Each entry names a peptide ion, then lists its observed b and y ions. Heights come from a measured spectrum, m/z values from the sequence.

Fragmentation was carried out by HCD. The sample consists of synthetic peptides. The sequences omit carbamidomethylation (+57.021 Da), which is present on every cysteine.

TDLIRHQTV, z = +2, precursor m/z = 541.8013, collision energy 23
217.082 0.12 b2,
219.134 0.16 y2,
330.166 0.21 b3,
347.193 0.10 y3,
377.222 0.11 y6(2+),
432.738 0.75 b7(2+),
433.764 0.76 y7(2+),
443.250 0.04 b4,
483.262 1.00 b8(2+),
484.251 0.14 y4,
491.277 0.08 y8(2+),
599.351 0.18 b5,
640.353 0.22 y5,
736.410 0.38 b6,
753.437 0.20 y6,
864.469 0.19 b7,
866.521 0.11 y7

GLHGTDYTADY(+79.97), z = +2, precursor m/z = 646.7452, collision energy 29
262.048 0.22 y1,
308.172 0.07 b3,
365.193 0.04 b4,
377.074 1.00 y2,
448.112 0.46 y3,
549.159 0.07 y4,
581.268 0.08 b6,
744.331 0.18 b7,
845.379 0.28 b8,
916.416 0.38 b9,
1031.443 0.31 b10

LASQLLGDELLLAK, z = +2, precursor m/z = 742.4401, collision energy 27
147.113 0.05 y1,
185.128 0.16 b2,
218.150 0.12 y2,
272.160 0.04 b3,
331.234 0.14 y3,
400.219 0.21 b4,
444.318 0.06 y4,
486.292 0.02 y9(2+),
513.303 0.26 b5,
542.834 0.02 y10(2+),
557.402 0.03 y5,
606.864 0.03 y11(2+),
626.387 0.10 b6,
650.380 0.07 y12(2+),
683.409 0.01 b7,
686.445 0.06 y6,
801.472 0.09 y7,
858.493 1.00 y8,
927.478 0.02 b9,
971.577 0.78 y9,
1040.562 0.03 b10,
1084.661 0.39 y10,
1153.646 0.03 b11,
1212.720 0.05 y11,
1266.730 0.01 b12,
1299.752 0.13 y12,
1370.789 0.02 y13

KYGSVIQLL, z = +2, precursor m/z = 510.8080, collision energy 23
132.102 0.27 y1,
245.186 0.40 y2,
292.166 0.01 b2,
324.689 0.09 b6(2+),
373.245 0.08 y3,
388.719 0.34 b7(2+),
445.261 0.16 b8(2+),
486.329 0.02 y4,
535.287 0.16 b5,
648.372 0.31 b6,
776.430 1.00 b7,
889.514 0.47 b8

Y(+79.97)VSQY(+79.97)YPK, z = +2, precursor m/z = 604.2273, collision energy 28
147.113 0.07 y1,
244.166 0.16 y2,
343.105 0.12 b2,
407.229 0.06 y3,
430.137 0.04 b3,
433.178 0.04 y6(2+),
650.259 0.16 y4,
778.317 0.09 y5,
801.226 0.02 b5,
865.349 1.00 y6

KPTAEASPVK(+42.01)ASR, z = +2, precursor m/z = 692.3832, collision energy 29
175.119 0.05 y1,
226.155 0.54 b2,
262.151 0.04 y2,
327.203 0.05 b3,
333.188 0.03 y3,
398.240 0.11 b4,
527.282 0.17 b5,
598.320 0.13 b6,
628.336 1.00 y12(2+),
685.352 0.16 b7,
699.415 0.46 y6,
786.447 0.46 y7,
857.484 0.48 y8,
986.527 0.44 y9,
1051.578 0.04 b10,
1057.564 0.39 y10,
1158.611 0.61 y11,
1255.664 0.52 y12

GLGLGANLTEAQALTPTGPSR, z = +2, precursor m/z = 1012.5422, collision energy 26
171.113 0.02 b2,
175.119 0.03 y1,
228.134 0.09 b3,
341.218 0.03 b4,
359.204 0.05 y3,
398.240 0.02 b5,
416.225 0.09 y4,
469.277 0.05 b6,
517.273 0.03 y5,
583.320 0.04 b7,
614.326 1.00 y6,
696.404 0.09 b8,
715.373 0.50 y7,
797.452 0.04 b9,
828.457 0.18 y8,
898.979 0.02 y18(2+),
899.495 0.27 y9,
926.494 0.04 b10,
927.489 0.07 y19(2+),
997.531 0.04 b11,
1027.553 0.18 y10,
1098.590 0.25 y11,
1125.590 0.04 b12,
1196.627 0.05 b13,
1227.633 0.21 y12,
1309.711 0.06 b14,
1328.680 0.36 y13,
1410.759 0.09 b15,
1441.765 0.11 y14,
1555.807 0.13 y15,
1626.845 0.04 y16,
1683.866 0.08 y17

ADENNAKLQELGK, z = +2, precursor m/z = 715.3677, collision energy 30
147.113 0.17 y1,
187.071 0.35 b2,
204.134 0.79 y2,
316.114 0.14 b3,
317.218 0.44 y3,
430.157 0.17 b4,
446.261 0.41 y4,
500.793 0.11 y9(2+),
557.814 0.17 y10(2+),
574.320 0.53 y5,
622.336 0.18 y11(2+),
679.849 0.10 y12(2+),
687.404 1.00 y6,
743.332 0.20 b7,
815.499 0.04 y7,
856.416 0.15 b8,
886.536 0.03 y8,
984.474 0.08 b9,
1000.579 0.46 y9,
1113.517 0.09 b10,
1114.621 0.24 y10,
1226.601 0.12 b11,
1243.664 0.06 y11,
1283.623 0.03 b12

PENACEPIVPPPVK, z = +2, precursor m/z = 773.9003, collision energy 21
147.113 0.01 y1,
227.103 0.08 b2,
341.146 0.06 b3,
343.234 0.01 y3,
412.183 0.11 b4,
440.287 0.06 y4,
537.340 1.00 y5,
572.213 0.07 b5,
636.408 0.04 y6,
660.853 0.02 y12(2+),
701.256 0.26 b6,
846.545 0.30 y8,
911.393 0.05 b8,
975.587 0.11 y9,
1010.461 0.66 b9,
1107.514 0.03 b10,
1135.618 0.13 y10,
1206.655 0.04 y11,
1320.698 0.07 y12

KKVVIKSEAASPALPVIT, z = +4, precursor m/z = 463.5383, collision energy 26
120.066 0.51 y1,
129.102 0.10 b2(2+),
233.150 0.09 y2,
257.197 0.01 b2,
356.266 0.01 b3,
381.236 0.02 b11(3+),
413.587 0.01 b12(3+),
429.271 0.05 y4,
437.266 0.03 b13(3+),
455.334 0.02 b4,
474.961 0.03 b14(3+),
492.316 0.03 b9(2+),
507.312 0.19 b15(3+),
527.835 0.11 b10(2+),
542.355 0.02 y5,
568.418 0.05 b5,
571.351 0.16 b11(2+),
619.877 0.01 b12(2+),
655.396 0.46 b13(2+),
710.445 0.02 y7,
711.938 1.00 b14(2+),
760.464 0.07 b15(2+),
809.998 0.16 b16(2+)